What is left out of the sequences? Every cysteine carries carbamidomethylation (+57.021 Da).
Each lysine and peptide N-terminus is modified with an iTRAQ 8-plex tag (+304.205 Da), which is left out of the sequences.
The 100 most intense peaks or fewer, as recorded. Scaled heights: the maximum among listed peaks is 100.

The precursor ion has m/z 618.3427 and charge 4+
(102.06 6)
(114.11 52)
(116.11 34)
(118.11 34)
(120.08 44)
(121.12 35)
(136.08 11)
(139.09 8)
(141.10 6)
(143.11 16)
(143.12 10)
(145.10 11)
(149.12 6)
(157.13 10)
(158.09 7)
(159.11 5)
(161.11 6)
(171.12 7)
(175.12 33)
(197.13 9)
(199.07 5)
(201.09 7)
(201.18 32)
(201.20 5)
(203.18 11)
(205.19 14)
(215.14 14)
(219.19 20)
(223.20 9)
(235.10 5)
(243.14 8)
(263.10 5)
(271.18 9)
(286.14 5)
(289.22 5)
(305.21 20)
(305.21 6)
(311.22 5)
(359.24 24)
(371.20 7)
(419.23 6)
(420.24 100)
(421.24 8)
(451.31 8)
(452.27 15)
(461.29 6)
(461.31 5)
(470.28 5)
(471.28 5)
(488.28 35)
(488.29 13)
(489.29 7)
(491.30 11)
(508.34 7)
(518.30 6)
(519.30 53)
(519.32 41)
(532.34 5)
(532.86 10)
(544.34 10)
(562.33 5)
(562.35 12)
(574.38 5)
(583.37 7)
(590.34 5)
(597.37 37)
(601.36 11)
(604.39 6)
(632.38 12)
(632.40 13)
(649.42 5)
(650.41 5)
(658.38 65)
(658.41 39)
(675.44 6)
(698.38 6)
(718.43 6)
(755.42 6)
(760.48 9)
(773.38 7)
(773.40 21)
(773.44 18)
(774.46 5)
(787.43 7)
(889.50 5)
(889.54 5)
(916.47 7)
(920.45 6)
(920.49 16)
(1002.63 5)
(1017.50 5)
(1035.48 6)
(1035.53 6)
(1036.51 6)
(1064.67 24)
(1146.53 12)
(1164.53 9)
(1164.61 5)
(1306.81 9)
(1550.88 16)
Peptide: DVIKEIEDFDGLEALR - 0.99
Monoisotopic mass: 2469.3576 Da | Share of listed intensity explained: 49% | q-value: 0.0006 | From protein: Ran-GTPase activating protein 1 C-terminal domain-containing protein (RANGAP1, A0ABI8AEX2) | Organism: Felis catus | Neutral mass: 2469.342 Da | Residues the ladder does not order: A14-L15
Matched peaks: 420.24 [b1] | 658.38 [y6] | 114.11 [reporter ion] | 519.32 [b2] | 597.37 [b5 2+] | 121.12 [reporter ion] | 488.28 [y4] | 118.11 [reporter ion] | 116.11 [reporter ion] | 175.12 [y1] | 1064.67 [b4] | 359.24 [y3] | 773.40 [y7] | 1550.88 [b8] | 920.49 [y8] | 632.40 [b3] | 1146.53 [y10-H2O] | 601.36 [y5] | 491.30 [a2] | 271.18 [y2-NH3] | 1306.81 [b6] | 1164.53 [y10] | 158.09 [y1-NH3] | 604.39 [a3] | 718.43 [b7 2+] | 102.06 [imm. E] | 470.28 [y4-H2O] | 1017.50 [y9-H2O]

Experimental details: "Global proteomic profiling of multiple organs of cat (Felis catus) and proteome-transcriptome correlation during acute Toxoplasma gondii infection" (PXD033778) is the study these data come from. Source species: Felis catus. Experimental condition: time: 7 days post-infection. The protein sample was treated with trypsin for digestion. The instrument was TripleTOF 5600.